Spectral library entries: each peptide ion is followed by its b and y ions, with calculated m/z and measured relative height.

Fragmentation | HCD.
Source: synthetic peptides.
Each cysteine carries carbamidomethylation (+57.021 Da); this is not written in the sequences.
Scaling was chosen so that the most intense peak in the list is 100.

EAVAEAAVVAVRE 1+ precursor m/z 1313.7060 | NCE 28
474.267 : 36 <y4>
500.235 : 13 <b5>
642.309 : 41 <b7>
741.378 : 52 <b8>
814.478 : 79 <y8>
840.446 : 66 <b9>
911.483 : 23 <b10>
1166.653 : 51 <b12>
1184.663 : 100 <y12>

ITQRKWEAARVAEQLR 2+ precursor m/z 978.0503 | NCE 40
175.119 : 100 <y1>
215.139 : 10 <b2>
288.203 : 11 <y2>
416.262 : 56 <y3>
499.299 : 32 <b4>
507.280 : 7 <b8(2+)>
507.296 : 7 <y9(2+)>
545.304 : 6 <y4>
616.341 : 20 <y5>
620.849 : 14 <b10(2+)>
627.394 : 20 <b5>
715.410 : 24 <y6>
728.905 : 9 <y12(2+)>
770.423 : 34 <b13(2+)>
806.955 : 7 <y13(2+)>
813.473 : 13 <b6>
834.452 : 13 <b14(2+)>
890.995 : 18 <b15(2+)>
942.516 : 29 <b7>
1013.553 : 21 <b8>
1013.585 : 21 <y9>
1084.590 : 14 <b9>

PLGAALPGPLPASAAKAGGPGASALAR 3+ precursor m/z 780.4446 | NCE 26
175.119 : 2 <y1>
211.144 : 7 <b2>
246.156 : 1 <y2>
268.166 : 8 <b3>
339.203 : 13 <b4>
359.240 : 1 <y3>
371.714 : 1 <y8(2+)>
400.225 : 1 <y9(2+)>
410.240 : 31 <b5>
430.277 : 1 <y4>
464.254 : 1 <y11(2+)>
517.309 : 1 <y5>
523.324 : 49 <b6>
528.301 : 2 <y12(2+)>
563.820 : 1 <y13(2+)>
588.346 : 1 <y6>
599.339 : 1 <y14(2+)>
620.377 : 2 <b7>
642.855 : 1 <y15(2+)>
645.368 : 1 <y7>
677.398 : 1 <b8>
726.900 : 6 <y17(2+)>
742.421 : 4 <y8>
742.435 : 4 <b17(2+)>
770.946 : 1 <b18(2+)>
774.451 : 1 <b9>
783.442 : 1 <y18(2+)>
799.442 : 3 <y9>
799.457 : 3 <b19(2+)>
831.968 : 4 <y19(2+)>
856.464 : 6 <y10>
860.479 : 5 <y20(2+)>
887.535 : 2 <b10>
909.005 : 100 <y21(2+)>
927.501 : 5 <y11>
965.547 : 9 <y22(2+)>
1001.066 : 4 <y23(2+)>
1036.584 : 1 <y24(2+)>
1055.596 : 1 <y12>
1065.095 : 6 <y25(2+)>
1121.637 : 1 <y26(2+)>
1126.633 : 1 <y13>
1197.670 : 1 <y14>
1213.694 : 1 <b14>
1284.702 : 1 <y15>
1284.731 : 1 <b15>
1452.792 : 2 <y17>

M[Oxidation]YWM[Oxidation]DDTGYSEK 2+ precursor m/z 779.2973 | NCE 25
147.113 : 15 <y1>
276.155 : 12 <y2>
311.106 : 82 <b2>
363.187 : 56 <y3>
497.185 : 67 <b3>
526.251 : 12 <y4>
531.208 : 1 <y9(2+)>
583.272 : 26 <y5>
624.248 : 62 <y10(2+)>
644.221 : 18 <b4>
684.320 : 30 <y6>
705.780 : 11 <y11(2+)>
759.248 : 8 <b5>
799.347 : 23 <y7>
874.275 : 6 <b6>
914.374 : 61 <y8>
975.322 : 4 <b7>
1032.344 : 3 <b8>
1061.409 : 84 <y9>
1195.407 : 7 <b9>
1247.489 : 100 <y10>
1282.439 : 2 <b10>
1410.552 : 11 <y11>

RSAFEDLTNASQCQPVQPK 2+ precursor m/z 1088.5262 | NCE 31
147.113 : 12 <y1>
244.140 : 5 <b2>
244.166 : 100 <y2>
315.178 : 2 <b3>
372.224 : 19 <y3>
462.246 : 6 <b4>
553.267 : 9 <b10(2+)>
568.345 : 60 <y5>
591.289 : 11 <b5>
596.783 : 3 <b11(2+)>
660.813 : 4 <b12(2+)>
696.404 : 5 <y6>
706.315 : 57 <b6>
740.828 : 11 <b13(2+)>
804.857 : 9 <b14(2+)>
819.400 : 23 <b7>
853.384 : 10 <b15(2+)>
856.435 : 6 <y7>
902.918 : 7 <b16(2+)>
920.447 : 16 <b8>
966.947 : 6 <b17(2+)>
966.960 : 6 <y17(2+)>
1034.490 : 17 <b9>
1071.525 : 15 <y9>
1105.527 : 30 <b10>
1142.562 : 5 <y10>
1192.559 : 17 <b11>
1256.605 : 4 <y11>
1320.618 : 25 <b12>
1357.653 : 4 <y12>
1470.737 : 14 <y13>
1480.649 : 19 <b13>
1585.764 : 3 <y14>
1608.707 : 62 <b14>
1804.828 : 24 <b16>
1932.887 : 30 <b17>
1932.912 : 30 <y17>

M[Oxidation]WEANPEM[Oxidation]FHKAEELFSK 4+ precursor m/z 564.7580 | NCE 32
147.113 : 40 <y1>
234.145 : 26 <y2>
334.122 : 34 <b2>
381.213 : 19 <y3>
461.564 : 4 <y11(3+)>
463.165 : 29 <b3>
476.261 : 11 <y8(2+)>
494.297 : 10 <y4>
534.202 : 21 <b4>
536.929 : 100 <y13(3+)>
544.790 : 15 <y9(2+)>
574.943 : 5 <y14(3+)>
618.325 : 25 <y10(2+)>
623.340 : 18 <y5>
648.245 : 29 <b5>
691.842 : 48 <y11(2+)>
703.663 : 3 <y17(3+)>
752.383 : 14 <y6>
756.364 : 17 <y12(2+)>
804.890 : 67 <y13(2+)>
823.420 : 25 <y7>
861.911 : 4 <y14(2+)>
951.515 : 12 <y8>

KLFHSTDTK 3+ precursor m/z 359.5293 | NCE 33
147.113 : 76 <y1>
242.186 : 6 <b2>
248.160 : 100 <y2>
263.660 : 5 <b4(2+)>
307.176 : 2 <b5(2+)>
344.667 : 17 <y6(2+)>
363.187 : 12 <y3>
389.255 : 6 <b3>
415.214 : 2 <b7(2+)>
418.201 : 5 <y7(2+)>
464.235 : 12 <y4>
465.738 : 1 <b8(2+)>
474.743 : 2 <y8(2+)>
526.314 : 6 <b4>
551.267 : 29 <y5>
688.326 : 14 <y6>
835.394 : 3 <y7>

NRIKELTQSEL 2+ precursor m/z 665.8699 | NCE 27
132.102 : 6 <y1>
271.151 : 7 <b2>
348.177 : 9 <y3>
476.235 : 7 <y4>
492.285 : 21 <b8(2+)>
512.330 : 19 <b4>
535.801 : 25 <b9(2+)>
577.283 : 7 <y5>
600.323 : 100 <b10(2+)>
641.373 : 25 <b5>
754.457 : 22 <b6>
855.505 : 18 <b7>
983.563 : 29 <b8>

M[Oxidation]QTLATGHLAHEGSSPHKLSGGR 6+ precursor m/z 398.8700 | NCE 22
276.101 : 47 <b2>
284.500 : 13 <y8(3+)>
289.162 : 17 <y3>
309.190 : 20 <y6(2+)>
361.528 : 21 <y11(3+)>
376.194 : 37 <y4>
377.149 : 28 <b3>
377.720 : 14 <y7(2+)>
393.198 : 100 <b11(3+)>
426.246 : 31 <y8(2+)>
473.908 : 16 <y14(3+)>
485.245 : 17 <b9(2+)>
489.278 : 32 <y5>
490.233 : 32 <b4>
511.602 : 31 <y15(3+)>
513.278 : 14 <y10(2+)>
541.789 : 32 <y11(2+)>
557.289 : 18 <y16(3+)>
576.296 : 19 <y17(3+)>
606.310 : 20 <y12(2+)>
609.978 : 23 <y18(3+)>

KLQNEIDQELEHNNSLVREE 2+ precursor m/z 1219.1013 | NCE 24
370.245 : 11 <b3>
433.204 : 22 <y3>
484.288 : 4 <b4>
532.273 : 10 <y4>
613.330 : 15 <b5>
726.414 : 21 <b6>
732.389 : 10 <y6>
841.441 : 100 <b7>
846.432 : 15 <y7>
960.474 : 28 <y8>
969.500 : 7 <b8>
1034.483 : 7 <y17(2+)>
1081.053 : 18 <b18(2+)>
1097.533 : 44 <y9>
1098.512 : 50 <y18(2+)>
1098.543 : 50 <b9>
1145.575 : 35 <b19(2+)>
1155.054 : 43 <y19(2+)>
1226.576 : 17 <y10>
1339.660 : 8 <y11>
1340.669 : 19 <b11>